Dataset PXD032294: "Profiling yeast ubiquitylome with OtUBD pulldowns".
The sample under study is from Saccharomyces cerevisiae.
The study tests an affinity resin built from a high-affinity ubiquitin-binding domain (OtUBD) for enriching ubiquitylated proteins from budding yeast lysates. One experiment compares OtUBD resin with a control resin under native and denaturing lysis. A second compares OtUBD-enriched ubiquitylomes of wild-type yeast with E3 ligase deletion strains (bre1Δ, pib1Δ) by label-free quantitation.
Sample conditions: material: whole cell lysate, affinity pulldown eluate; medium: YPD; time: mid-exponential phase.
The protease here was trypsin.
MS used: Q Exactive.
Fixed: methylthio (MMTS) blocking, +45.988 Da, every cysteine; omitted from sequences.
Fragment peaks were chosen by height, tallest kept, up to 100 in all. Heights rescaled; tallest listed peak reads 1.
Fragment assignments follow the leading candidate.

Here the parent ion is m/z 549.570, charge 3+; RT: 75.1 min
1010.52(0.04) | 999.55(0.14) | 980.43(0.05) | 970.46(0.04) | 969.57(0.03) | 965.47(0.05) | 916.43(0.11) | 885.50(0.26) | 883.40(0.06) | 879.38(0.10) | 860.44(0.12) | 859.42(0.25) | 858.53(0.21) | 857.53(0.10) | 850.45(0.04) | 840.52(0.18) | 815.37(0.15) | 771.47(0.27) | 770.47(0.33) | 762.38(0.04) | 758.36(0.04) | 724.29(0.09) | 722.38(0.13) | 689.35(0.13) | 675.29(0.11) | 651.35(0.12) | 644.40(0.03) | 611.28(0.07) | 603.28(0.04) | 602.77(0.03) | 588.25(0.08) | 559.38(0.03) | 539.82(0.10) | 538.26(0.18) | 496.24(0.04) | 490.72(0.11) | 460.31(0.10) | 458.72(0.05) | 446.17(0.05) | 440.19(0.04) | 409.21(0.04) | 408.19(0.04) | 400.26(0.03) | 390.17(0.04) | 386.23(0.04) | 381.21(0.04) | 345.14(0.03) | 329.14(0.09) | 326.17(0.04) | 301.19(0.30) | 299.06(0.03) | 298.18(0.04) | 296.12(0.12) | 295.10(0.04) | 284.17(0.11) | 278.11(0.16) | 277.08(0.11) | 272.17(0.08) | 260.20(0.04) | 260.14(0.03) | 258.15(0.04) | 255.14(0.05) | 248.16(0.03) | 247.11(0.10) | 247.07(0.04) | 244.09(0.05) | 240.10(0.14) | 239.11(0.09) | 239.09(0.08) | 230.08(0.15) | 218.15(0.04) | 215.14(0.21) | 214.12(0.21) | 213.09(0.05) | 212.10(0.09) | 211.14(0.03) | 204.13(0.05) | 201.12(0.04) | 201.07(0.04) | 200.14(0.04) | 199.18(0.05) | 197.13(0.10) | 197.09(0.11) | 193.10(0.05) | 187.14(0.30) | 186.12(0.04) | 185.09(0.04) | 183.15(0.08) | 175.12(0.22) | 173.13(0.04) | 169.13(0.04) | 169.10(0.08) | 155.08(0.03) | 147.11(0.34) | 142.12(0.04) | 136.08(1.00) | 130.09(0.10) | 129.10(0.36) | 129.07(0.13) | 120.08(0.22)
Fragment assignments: 175.12 [y1 +R]; 588.25 [y4 +HEM[Oxidation]]; 675.29 [y5 +S]; 879.38 [y7 +GF]; 440.19 [y7++]; 980.43 [y8 +T]; 490.72 [y8++]; 278.11 [b3 +GGY]; 329.14 [y5-H2O++]; 758.36 [y6-CH4SO]; 408.19 [y7-CH4SO++]; 916.43 [y8-CH4SO]; 458.72 [y8-CH4SO++]; 538.26 [y9-H2O++]; 602.77 [y10-H2O++]; 390.17 [int. M[Oxidation]EL]; 120.08 [imm F]; 136.08 [imm Y]
Leading candidate: GGYM[Oxidation]ELTGFSHEM[Oxidation]R
Conf.: 90%
Other contenders: none close
Modifications: oxidation on M4 and oxidation on M13 | Theoretical neutral mass: 1645.6865 Da | Matched intensity: 25% | Bonds covered: 6 of 13 | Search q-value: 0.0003 | From protein: Alanine aminotransferase, mitochondrial (ALT1, P52893) | Position in protein: 422-435 | Organism: Saccharomyces cerevisiae | Order not shown by the fragments: G1-Y3, M4-L6, G8-F9, H11-M13